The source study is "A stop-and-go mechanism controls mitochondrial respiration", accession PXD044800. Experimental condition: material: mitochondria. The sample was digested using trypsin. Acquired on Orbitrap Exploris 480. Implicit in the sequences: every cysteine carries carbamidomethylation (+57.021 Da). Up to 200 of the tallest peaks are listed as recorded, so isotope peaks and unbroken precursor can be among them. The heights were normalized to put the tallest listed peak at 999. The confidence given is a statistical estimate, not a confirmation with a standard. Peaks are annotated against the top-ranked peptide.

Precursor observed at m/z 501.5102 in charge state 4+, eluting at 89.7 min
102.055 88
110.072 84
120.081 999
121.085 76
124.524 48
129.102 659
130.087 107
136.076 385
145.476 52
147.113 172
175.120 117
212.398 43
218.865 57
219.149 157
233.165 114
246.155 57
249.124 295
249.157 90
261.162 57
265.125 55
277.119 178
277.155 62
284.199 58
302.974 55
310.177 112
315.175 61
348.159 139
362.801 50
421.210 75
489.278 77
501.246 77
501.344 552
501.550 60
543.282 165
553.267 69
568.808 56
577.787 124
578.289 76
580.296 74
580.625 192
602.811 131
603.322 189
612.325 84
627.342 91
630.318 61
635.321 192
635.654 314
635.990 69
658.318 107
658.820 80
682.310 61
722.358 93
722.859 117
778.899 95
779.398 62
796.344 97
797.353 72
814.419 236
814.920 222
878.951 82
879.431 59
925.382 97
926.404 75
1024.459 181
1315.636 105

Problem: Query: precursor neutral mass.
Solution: From (m/z − 1.00728) × 4 we get 2002.012 Da.

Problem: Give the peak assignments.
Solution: 147.113 y1 +K, 310.177 y2 +Y, 553.267 y4 +DQ, 682.310 y5 +E, 796.344 y6 +N, 925.382 y7 +E, 1024.459 y8 +V, 1315.636 y10 +YK, 658.318 y10²⁺, 722.358 y11²⁺ +K, 778.899 y12²⁺ +L, 814.419 y13²⁺ +A, 543.282 y13³⁺, 878.951 y14²⁺ +E, 635.321 y15³⁺ +F, 129.102 y1-H2O, 130.087 y1-NH3, 421.210 y3-NH3, 219.149 a2, 249.124 int. FE-CO, 277.119 int. FE, 348.159 int. FEA, 102.055 imm(E), 120.081 imm(F), 136.076 imm(Y), 121.085 imm(F) iso1, 635.654 y15³⁺ iso1, 635.990 y15³⁺ iso2, 658.820 y10²⁺ iso1, 722.859 y11²⁺ iso1, 779.398 y12²⁺ iso1, 797.353 y6 iso1, 814.920 y13²⁺ iso1

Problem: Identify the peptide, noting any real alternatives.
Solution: VFEALKYKVENEDQYK (almost certain)

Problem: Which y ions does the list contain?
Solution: y1, y2, y4, y5, y6, y7, y8, y10, y11, y12, y13, y14 and y15.

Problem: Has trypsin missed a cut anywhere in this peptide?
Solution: n = 2; after K6 and K8.

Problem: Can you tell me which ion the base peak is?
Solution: The ion at m/z 120.081 is imm(F), corresponding to the immonium ion of phenylalanine.